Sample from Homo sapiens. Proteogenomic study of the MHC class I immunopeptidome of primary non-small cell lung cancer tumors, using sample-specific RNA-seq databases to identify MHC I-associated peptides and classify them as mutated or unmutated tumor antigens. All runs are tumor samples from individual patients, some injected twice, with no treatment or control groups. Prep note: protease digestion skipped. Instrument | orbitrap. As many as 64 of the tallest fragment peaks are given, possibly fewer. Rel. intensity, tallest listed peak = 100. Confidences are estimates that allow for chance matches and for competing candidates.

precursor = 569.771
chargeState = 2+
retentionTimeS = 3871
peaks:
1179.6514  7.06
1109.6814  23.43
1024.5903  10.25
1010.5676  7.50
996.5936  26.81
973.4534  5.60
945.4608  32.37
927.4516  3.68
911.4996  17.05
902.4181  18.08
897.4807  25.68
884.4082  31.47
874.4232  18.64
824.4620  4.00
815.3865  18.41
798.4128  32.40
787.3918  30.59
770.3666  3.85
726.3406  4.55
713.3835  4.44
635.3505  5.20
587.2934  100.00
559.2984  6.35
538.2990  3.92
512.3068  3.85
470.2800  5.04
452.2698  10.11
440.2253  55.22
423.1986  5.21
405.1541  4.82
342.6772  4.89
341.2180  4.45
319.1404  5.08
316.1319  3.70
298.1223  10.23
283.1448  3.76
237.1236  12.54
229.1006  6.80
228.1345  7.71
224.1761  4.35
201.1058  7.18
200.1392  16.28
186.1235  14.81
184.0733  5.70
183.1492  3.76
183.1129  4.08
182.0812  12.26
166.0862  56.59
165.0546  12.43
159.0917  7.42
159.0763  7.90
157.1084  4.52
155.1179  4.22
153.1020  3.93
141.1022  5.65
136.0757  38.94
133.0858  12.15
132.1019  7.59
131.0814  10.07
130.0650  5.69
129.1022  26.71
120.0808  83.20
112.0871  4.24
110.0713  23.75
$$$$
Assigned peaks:
imm R-NH3 112.0871
imm F 120.0808
SA-CO internal 131.0814
SA internal 159.0763
y1 166.0862
PM-CO internal 201.1058
PM internal 229.1006
y2 237.1236
PMS-H2O internal 298.1223
PMS internal 316.1319
b6++ 342.6772
b4-NH3 423.1986
b4 440.2253
a5 559.2984
b5 587.2934
a7 787.3918
b7 815.3865
a8 874.4232
b8-H2O 884.4082
b8 902.4181
a9 945.4608
b9 973.4534
Putative IDs: {"RPADFPMSAF": 0.99}
Modifications: none
Molecular formula: C52H75N13O14S
Monoisotopic mass: 1137.5277 Da
Intensity explained: 55%
Bonds covered: 6 of 9
Protein: T-box transcription factor TBX2 (TBX2, Q13207)
Location: 20-29
Organism: Homo sapiens
Observed mass: 1137.527 Da
Order not fixed by the main ion series: R1-D4